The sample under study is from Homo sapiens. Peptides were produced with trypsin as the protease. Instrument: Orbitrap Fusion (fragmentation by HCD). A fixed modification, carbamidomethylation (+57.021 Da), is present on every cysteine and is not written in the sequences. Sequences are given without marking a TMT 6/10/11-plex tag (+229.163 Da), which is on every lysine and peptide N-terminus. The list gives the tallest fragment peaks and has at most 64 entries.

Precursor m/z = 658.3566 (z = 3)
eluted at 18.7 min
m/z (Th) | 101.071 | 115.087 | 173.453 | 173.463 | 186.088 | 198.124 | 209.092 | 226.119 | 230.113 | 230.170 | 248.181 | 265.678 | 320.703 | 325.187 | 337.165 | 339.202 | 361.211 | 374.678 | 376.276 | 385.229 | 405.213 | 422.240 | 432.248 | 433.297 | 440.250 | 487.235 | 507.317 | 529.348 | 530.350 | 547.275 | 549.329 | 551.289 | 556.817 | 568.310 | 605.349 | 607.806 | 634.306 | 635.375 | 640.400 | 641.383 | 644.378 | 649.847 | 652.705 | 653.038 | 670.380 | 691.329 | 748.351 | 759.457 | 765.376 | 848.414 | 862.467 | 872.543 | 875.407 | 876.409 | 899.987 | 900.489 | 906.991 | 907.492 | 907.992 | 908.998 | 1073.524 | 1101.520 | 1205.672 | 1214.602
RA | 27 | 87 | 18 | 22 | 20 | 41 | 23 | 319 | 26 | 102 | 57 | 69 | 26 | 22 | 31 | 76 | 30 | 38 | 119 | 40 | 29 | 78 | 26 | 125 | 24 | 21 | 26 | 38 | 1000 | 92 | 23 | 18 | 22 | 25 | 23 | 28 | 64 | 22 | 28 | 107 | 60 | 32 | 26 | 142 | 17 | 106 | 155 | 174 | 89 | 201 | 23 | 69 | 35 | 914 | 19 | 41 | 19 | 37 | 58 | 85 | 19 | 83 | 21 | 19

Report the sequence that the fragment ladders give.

Taking the precursor at m/z 658.3566 with its charge of 3+, we get a neutral mass of 1972.048 Da.

y ladder (C-terminus first), start = water + proton (19.018):
y1 376.276: +357.258 = K(+229.16)
y2 433.297: +57.021 = G
y3 530.350: +97.053 = P
y5 759.457: +229.107 = tentatively Q + T, order unknown
y6 872.543: +113.086 = L/I
What is left from the last y ion to MH+: 1100.51 = a gap (residues unknown)

b-ion series, N-terminus onward, starting at 1.007 (a proton):
b1 361.211: +360.204 = M with the terminal +229.16
b2 432.248: +71.037 = A
b3 547.275: +115.027 = D
b4 634.306: +87.031 = S
b5 691.329: +57.023 = G
b6 748.351: +57.022 = G
b7 876.409: +128.058 = Q
b9 1101.520: +225.111 = tentatively P + Q, order unknown
b10 1214.602: +113.082 = L/I

That gives MADSGGQ(225.111 Da)L(229.107 Da)PGK; these steps do not settle the rest. Each L may be isoleucine.

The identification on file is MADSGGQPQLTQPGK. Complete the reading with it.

The gap of 225.111 is PQ, calculated 225.111.
The gap of 229.107 is TQ, calculated 229.106.
Whole peptide: calculated 1972.045 Da, measured 1972.048.

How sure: secure
What each peak is: 101.071 Imm-Q | 186.088 internal GQ | 198.124 internal QP-CO | 226.119 internal QP | 230.113 internal TQ | 230.170 tag ion | 265.678 y3++ | 339.202 internal PQL | 361.211 b1 | 376.276 y1 | 432.248 b2 | 433.297 y2 | 440.250 internal PQLT | 530.350 y3 | 547.275 b3 | 549.329 y8++ | 568.310 internal PQLTQ | 634.306 b4 | 640.400 y4-H2O | 641.383 y4-NH3 | 670.380 y11++ | 691.329 b5 | 748.351 b6 | 759.457 y5 | 848.414 a7 | 872.543 y6 | 876.409 b7 | 1073.524 a9 | 1101.520 b9 | 1214.602 b10